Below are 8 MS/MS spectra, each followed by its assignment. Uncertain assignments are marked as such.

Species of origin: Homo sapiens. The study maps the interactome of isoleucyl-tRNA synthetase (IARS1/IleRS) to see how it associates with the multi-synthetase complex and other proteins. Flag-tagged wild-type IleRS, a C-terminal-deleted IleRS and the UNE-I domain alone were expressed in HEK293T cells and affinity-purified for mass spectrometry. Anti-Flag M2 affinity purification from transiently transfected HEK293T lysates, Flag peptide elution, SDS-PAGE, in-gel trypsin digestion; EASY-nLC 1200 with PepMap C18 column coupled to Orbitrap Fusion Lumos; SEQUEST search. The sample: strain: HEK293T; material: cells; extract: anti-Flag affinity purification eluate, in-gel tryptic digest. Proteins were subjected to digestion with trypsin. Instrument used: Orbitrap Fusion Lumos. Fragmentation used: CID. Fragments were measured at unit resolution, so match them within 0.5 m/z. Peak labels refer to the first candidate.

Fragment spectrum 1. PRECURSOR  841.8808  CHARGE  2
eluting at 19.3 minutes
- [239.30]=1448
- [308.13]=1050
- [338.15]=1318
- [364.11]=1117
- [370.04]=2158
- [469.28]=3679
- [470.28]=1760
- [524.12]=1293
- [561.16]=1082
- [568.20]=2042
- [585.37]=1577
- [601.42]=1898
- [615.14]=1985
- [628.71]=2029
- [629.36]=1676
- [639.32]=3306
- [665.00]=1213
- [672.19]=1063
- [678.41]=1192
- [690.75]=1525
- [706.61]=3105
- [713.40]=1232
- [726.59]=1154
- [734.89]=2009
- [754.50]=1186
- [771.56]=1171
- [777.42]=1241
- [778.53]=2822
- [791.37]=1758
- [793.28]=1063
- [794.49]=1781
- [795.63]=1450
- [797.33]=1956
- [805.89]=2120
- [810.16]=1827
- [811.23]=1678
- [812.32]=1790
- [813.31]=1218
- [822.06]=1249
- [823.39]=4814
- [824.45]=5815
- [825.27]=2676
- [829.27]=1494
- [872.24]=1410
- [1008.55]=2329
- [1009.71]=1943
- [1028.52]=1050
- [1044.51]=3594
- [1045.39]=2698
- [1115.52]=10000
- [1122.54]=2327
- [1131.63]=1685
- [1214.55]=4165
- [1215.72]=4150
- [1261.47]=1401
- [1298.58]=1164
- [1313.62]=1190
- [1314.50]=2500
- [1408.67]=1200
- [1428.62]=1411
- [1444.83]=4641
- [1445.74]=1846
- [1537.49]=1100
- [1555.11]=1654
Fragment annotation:
m/z 370.04: b3
m/z 469.28: b4
m/z 568.20: b5
m/z 639.32: b6
m/z 791.37: y13^2+
m/z 812.32: y6-NH3
m/z 813.31: y6-NH3 13C
m/z 829.27: y6
m/z 1044.51: y8
m/z 1045.39: y8 13C
m/z 1115.52: y9
m/z 1214.55: y10
m/z 1261.47: b11
m/z 1313.62: y11
m/z 1408.67: b12
m/z 1444.83: y12
m/z 1445.74: y12 13C
Rank 1: THMVVANTM(+31.99)EDFQK
Confidence: 0.90
Alternative assignments: n/a
Elemental formula: C70H111N19O25S2 | Precursor mass error: +1.8 ppm | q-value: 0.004 | Order not fixed by the main ion series: N7-T8, M9-D11, Q13-K14

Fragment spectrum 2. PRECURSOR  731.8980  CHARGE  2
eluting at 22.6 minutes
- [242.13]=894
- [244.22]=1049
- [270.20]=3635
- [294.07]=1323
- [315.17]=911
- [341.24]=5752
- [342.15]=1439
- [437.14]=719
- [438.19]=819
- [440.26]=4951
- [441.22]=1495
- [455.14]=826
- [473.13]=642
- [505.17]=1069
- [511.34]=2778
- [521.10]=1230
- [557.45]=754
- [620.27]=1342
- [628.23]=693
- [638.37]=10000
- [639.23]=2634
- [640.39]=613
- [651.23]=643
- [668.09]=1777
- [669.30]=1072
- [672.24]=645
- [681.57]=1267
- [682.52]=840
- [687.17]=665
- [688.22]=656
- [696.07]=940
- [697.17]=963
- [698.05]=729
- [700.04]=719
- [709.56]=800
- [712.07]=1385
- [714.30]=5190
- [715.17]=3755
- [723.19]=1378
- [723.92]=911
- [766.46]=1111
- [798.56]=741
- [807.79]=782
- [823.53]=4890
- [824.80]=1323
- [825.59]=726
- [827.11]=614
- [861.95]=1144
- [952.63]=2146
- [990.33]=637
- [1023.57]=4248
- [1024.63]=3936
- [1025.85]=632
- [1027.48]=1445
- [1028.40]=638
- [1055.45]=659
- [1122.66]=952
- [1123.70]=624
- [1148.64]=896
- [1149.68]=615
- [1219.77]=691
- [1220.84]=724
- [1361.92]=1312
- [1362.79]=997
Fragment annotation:
m/z 242.13: a2
m/z 244.22: y2
m/z 270.20: b2
m/z 315.17: y3
m/z 341.24: b3
m/z 440.26: b4
m/z 441.22: b4 13C
m/z 511.34: b5
m/z 638.37: y6
m/z 639.23: y6 13C
m/z 640.39: b6
m/z 723.19: prec-H2O^2+
m/z 766.46: y7
m/z 823.53: y8
m/z 952.63: y9
m/z 1023.57: y10
m/z 1122.66: y11
m/z 1123.70: y11 13C
m/z 1148.64: b11
m/z 1149.68: b11 13C
m/z 1219.77: b12
Rank 1: (+27.99)-QLAVAEGKPPEAPK
Confidence: 0.85
Alternative assignments: n/a
Elemental formula: C65H107N17O21 | Precursor mass error: -0.9 ppm | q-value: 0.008 | Order not fixed by the main ion series: Q1-L2, P9-E11, P13-K14

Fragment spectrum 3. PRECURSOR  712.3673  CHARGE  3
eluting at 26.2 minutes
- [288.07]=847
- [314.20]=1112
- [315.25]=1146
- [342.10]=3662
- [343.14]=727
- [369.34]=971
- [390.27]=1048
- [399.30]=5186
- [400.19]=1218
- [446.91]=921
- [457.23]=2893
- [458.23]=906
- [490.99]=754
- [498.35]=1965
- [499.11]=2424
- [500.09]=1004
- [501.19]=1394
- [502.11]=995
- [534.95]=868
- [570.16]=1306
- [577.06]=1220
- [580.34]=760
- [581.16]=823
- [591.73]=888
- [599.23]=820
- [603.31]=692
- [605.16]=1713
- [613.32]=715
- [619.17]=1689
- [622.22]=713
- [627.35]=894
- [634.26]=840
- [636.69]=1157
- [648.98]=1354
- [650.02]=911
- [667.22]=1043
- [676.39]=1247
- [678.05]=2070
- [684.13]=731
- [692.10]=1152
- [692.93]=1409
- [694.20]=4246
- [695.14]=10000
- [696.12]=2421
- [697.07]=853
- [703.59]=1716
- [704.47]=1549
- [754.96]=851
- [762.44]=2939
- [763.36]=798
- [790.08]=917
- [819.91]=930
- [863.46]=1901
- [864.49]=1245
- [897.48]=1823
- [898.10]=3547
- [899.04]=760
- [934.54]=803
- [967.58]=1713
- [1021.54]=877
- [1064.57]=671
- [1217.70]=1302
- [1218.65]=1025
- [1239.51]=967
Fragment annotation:
m/z 314.20: a3 or b6^2+
m/z 342.10: b3
m/z 390.27: y3
m/z 399.30: b4
m/z 400.19: b4 13C
m/z 498.35: b5
m/z 627.35: b6
m/z 634.26: y5
m/z 636.69: y18^3+ or b12^2+
m/z 754.96: y14^2+
m/z 762.44: y7
m/z 763.36: y7 13C
m/z 863.46: y8
m/z 864.49: y8 13C
m/z 897.48: y17^2+
m/z 934.54: y9
m/z 1021.54: y10
m/z 1217.70: y12
m/z 1218.65: y12 13C
Rank 1: (+27.99)-SLIGVEYKPVSATGAEDKDK
Confidence: 0.90
Alternative assignments: n/a
Elemental formula: C93H151N23O34 | Precursor mass error: +0.3 ppm | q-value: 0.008 | Order not fixed by the main ion series: S1-I3, Y7-K8, P9-V10, G14-A15, E16-D17, K18-K20

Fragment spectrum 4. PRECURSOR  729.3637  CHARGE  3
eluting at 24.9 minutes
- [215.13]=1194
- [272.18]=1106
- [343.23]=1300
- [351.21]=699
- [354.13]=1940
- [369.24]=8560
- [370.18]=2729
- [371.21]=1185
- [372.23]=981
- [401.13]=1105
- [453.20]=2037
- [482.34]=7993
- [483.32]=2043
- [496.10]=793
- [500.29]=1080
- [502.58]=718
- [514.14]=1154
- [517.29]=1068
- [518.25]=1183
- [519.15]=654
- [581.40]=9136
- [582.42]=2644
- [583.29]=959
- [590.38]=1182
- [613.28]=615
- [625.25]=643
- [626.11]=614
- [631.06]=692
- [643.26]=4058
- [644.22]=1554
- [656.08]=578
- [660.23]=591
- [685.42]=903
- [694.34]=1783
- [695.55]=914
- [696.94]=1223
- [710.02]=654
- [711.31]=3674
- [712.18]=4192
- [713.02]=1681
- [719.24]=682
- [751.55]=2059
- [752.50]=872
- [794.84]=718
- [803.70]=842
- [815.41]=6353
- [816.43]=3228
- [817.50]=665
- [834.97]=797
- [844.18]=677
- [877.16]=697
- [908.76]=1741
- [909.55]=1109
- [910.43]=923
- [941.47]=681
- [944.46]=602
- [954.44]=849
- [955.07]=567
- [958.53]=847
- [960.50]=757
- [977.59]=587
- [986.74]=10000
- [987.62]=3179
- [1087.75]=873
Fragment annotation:
m/z 215.13: b2
m/z 272.18: y2 or b3
m/z 343.23: a4
m/z 351.21: y3-H2O
m/z 369.24: y3
m/z 370.18: y3 13C
m/z 482.34: y4
m/z 483.32: y4 13C
m/z 500.29: b5-H2O
m/z 518.25: b5
m/z 581.40: y5
m/z 582.42: y5 13C
m/z 751.55: y7
m/z 752.50: y7 13C
m/z 803.70: b15^2+
m/z 834.97: y15^2+
m/z 908.76: y16^2+
m/z 977.59: y18-H2O^2+
m/z 986.74: y18^2+
Rank 1: TIGVM(+15.99)TM(+31.99)VHGDNMGLVLPPR
Confidence: 0.70
Alternative assignments: TIGVMTM(+31.99)VHGDNM(+15.99)GLVLPPR, 0.10; TIGVM(+31.99)TMVHGDNM(+15.99)GLVLPPR, 0.10
The site of the modification is ambiguous.

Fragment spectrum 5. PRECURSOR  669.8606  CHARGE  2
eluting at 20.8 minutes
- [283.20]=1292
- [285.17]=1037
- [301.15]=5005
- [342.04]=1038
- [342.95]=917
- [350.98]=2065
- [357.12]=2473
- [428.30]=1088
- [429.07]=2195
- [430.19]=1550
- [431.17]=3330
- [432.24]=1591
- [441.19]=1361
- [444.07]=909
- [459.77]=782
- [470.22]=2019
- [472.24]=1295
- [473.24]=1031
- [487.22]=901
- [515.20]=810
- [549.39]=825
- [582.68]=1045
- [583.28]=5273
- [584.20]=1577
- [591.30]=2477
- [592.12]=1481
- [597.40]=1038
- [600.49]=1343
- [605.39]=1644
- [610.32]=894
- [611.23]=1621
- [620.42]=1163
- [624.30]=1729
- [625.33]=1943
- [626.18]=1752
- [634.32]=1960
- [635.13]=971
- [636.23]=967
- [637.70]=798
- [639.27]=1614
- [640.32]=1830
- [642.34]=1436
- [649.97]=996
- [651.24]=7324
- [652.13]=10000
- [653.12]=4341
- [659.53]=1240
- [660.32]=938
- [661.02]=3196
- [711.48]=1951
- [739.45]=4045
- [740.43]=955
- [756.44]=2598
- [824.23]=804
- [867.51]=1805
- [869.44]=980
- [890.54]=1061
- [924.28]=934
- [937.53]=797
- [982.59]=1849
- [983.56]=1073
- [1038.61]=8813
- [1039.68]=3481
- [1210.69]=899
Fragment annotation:
m/z 283.20: y3-H2O
m/z 301.15: y3
m/z 357.12: b3
m/z 470.22: b4
m/z 472.24: y5
m/z 549.39: y11^2+
m/z 583.28: b5
m/z 584.20: b5 13C
m/z 640.32: b6
m/z 661.02: prec-H2O^2+
m/z 739.45: b7
m/z 740.43: b7 13C
m/z 756.44: y8
m/z 867.51: b8
m/z 869.44: y9
m/z 982.59: y10
m/z 983.56: y10 13C
m/z 1038.61: b10
m/z 1039.68: b10 13C
Rank 1: (+27.99)-RGDIIGVQGNPGK
Confidence: 0.80
Alternative assignments: n/a

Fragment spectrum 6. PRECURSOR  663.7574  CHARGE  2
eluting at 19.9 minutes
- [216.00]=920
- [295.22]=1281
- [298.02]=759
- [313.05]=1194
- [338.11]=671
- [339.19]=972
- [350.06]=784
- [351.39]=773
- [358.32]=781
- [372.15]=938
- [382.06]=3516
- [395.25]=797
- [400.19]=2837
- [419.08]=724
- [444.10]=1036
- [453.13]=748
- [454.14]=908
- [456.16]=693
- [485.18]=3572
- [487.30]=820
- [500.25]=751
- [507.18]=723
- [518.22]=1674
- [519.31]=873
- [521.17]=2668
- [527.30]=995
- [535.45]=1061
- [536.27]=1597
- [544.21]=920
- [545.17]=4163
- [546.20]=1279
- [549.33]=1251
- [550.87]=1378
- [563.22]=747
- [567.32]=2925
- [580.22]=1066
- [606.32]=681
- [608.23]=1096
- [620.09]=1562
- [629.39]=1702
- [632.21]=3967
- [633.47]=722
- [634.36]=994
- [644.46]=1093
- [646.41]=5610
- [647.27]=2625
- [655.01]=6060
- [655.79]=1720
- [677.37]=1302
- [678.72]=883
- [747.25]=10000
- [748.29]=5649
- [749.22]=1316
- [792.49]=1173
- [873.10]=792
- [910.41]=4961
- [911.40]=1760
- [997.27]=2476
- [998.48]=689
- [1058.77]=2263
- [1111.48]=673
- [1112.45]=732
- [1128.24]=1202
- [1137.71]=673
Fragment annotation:
m/z 216.00: b2
m/z 313.05: b3-NH3
m/z 338.11: y2
m/z 400.19: b4-NH3
m/z 456.16: y6^2+
m/z 485.18: y3
m/z 563.22: b5-NH3
m/z 580.22: b5
m/z 632.21: y4
m/z 655.01: prec-H2O^2+
m/z 747.25: y5
m/z 748.29: y5 13C
m/z 910.41: y6
m/z 911.40: y6 13C
m/z 997.27: y7
m/z 1111.48: y8
Rank 1: QSNSYDM(+15.99)FM(+31.99)R
Confidence: 0.90
Alternative assignments: n/a
Elemental formula: C53H79N15O21S2 | Precursor mass error: -1.0 ppm | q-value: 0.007 | Order not fixed by the main ion series: Q1-S2, M9-R10

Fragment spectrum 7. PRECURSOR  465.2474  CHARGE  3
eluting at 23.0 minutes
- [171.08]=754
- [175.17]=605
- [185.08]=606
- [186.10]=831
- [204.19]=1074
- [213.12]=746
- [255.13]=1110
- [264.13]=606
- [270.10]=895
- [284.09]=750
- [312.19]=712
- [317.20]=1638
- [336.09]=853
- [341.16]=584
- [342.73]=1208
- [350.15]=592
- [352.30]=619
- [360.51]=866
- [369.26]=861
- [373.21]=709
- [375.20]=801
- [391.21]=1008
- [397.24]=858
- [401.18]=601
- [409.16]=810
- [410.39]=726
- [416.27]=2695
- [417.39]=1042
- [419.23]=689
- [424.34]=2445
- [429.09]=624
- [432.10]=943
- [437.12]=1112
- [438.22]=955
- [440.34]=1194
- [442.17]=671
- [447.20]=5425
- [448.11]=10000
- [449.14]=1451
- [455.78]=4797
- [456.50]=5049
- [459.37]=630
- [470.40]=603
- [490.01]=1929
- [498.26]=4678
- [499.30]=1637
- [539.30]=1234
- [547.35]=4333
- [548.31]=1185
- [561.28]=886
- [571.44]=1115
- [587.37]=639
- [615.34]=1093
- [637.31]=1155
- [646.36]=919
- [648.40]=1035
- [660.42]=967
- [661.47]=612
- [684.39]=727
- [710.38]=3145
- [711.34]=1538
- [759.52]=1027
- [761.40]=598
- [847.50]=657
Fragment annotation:
m/z 185.08: b3^2+
m/z 186.10: y2-H2O
m/z 204.19: y2
m/z 270.10: a2
m/z 317.20: y3
m/z 341.16: a3
m/z 342.73: y6^2+ or y9^3+
m/z 352.30: b3-NH3
m/z 369.26: b3
m/z 416.27: y4
m/z 417.39: y4 13C
m/z 424.34: b7^2+
m/z 490.01: b8^2+
m/z 498.26: b4
m/z 499.30: b4 13C
m/z 539.30: b9^2+
m/z 547.35: y5
m/z 548.31: y5 13C
m/z 615.34: b11-H2O^2+
m/z 684.39: y6
m/z 710.38: b6
m/z 711.34: b6 13C
m/z 847.50: b7
Rank 1: (+27.99)-LRAEPDHMVLGK
Confidence: 0.70
Alternative assignments: n/a

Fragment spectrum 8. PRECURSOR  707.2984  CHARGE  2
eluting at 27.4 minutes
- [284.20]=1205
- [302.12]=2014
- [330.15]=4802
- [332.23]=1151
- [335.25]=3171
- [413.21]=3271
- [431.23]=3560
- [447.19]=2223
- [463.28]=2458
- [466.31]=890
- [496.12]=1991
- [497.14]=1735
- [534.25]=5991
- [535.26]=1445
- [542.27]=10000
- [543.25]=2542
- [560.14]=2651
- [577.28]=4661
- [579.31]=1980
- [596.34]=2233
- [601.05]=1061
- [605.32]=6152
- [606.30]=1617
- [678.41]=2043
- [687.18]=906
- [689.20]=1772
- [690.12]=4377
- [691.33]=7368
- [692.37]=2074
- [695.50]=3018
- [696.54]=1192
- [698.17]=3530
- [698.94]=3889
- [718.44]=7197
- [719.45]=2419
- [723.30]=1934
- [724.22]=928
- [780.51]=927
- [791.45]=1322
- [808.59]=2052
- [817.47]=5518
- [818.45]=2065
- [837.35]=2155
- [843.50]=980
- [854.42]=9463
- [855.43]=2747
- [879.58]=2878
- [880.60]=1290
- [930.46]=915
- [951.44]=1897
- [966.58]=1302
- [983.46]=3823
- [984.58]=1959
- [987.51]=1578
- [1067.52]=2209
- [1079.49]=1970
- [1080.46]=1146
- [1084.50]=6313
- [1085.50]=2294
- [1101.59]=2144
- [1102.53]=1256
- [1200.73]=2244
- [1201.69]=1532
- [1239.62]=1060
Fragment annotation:
m/z 302.12: a3
m/z 330.15: b3
m/z 335.25: y2
m/z 413.21: b4-H2O
m/z 431.23: b4
m/z 463.28: y3
m/z 542.27: b5-H2O
m/z 543.25: b5-H2O 13C
m/z 577.28: y4
m/z 691.33: y5
m/z 692.37: y5 13C
m/z 698.17: prec-H2O^2+
m/z 723.30: b6
m/z 724.22: b6 13C
m/z 837.35: b7
m/z 854.42: y6
m/z 855.43: y6 13C
m/z 951.44: b8
m/z 983.46: y7
m/z 984.58: y7 13C
m/z 1079.49: b9
m/z 1080.46: b9 13C
m/z 1084.50: y8
m/z 1085.50: y8 13C
m/z 1239.62: b10
Rank 1: (+27.99)-MGITEYNNQC(+57.02)R
Confidence: 0.90
Alternative assignments: n/a
Elemental formula: C56H88N18O21S2 | Precursor mass error: +0.7 ppm | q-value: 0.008 | Order not fixed by the main ion series: M1-I3